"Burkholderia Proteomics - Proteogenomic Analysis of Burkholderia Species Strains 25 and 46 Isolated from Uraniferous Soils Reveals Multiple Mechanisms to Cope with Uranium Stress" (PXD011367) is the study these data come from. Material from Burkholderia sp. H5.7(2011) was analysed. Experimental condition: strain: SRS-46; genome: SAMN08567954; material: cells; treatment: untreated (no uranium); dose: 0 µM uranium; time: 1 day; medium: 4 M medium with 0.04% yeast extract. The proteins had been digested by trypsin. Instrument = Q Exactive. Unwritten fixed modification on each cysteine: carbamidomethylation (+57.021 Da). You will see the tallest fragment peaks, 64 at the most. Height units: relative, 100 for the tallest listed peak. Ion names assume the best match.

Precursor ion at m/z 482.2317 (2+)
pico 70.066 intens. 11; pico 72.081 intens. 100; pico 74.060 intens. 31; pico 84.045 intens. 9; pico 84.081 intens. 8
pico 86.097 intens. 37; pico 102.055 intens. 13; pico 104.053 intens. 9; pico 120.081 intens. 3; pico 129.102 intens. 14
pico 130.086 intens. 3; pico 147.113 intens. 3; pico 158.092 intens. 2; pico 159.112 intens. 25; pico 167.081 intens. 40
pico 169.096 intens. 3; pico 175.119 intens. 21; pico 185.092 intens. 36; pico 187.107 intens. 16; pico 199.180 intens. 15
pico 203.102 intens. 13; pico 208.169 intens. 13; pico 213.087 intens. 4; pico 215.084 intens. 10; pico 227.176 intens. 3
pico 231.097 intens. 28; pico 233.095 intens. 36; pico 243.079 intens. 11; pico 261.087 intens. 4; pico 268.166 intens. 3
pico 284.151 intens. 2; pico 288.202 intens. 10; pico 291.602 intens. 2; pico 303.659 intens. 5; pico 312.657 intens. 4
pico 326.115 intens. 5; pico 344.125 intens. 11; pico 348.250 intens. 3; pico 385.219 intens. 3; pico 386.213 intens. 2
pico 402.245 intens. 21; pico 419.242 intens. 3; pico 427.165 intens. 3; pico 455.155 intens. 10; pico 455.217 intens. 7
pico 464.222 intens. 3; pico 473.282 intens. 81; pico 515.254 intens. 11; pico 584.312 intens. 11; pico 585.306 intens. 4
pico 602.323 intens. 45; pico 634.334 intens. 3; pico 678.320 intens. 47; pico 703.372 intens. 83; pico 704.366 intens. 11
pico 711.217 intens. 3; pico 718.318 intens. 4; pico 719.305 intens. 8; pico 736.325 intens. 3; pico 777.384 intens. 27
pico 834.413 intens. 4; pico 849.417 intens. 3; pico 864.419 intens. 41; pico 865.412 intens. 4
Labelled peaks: 74.06 (imm T); 84.05 (imm E-18); 86.10 (imm L/I); 102.06 (a1); 104.05 (imm M); 158.09 (y1-17); 175.12 (y1); 233.10 (a2); 243.08 (b2-18); 261.09 (b2); 288.20 (y2); 344.13 (b3-18); 385.22 (y3-17); 402.25 (y3); 473.28 (y4); 584.31 (y5-18); 602.32 (y5); 703.37 (y6); 834.41 (y7)
Proposed sequence: EMTEANLR, secure, 99%
PTMs: none
Chemical formula: C38H66N12O15S
Monoisotopic mass: 962.4491 Da
Share of listed intensity explained: 44%
Observed mass: 962.449 Da
Likely co-fragmented peptide: VSVYRQPD, 2+, precursor 482.25. Ions: 187.11 (b2); 231.10 (y2); 515.25 (y4); 678.32 (y5); 777.38 (y6); 864.42 (y7)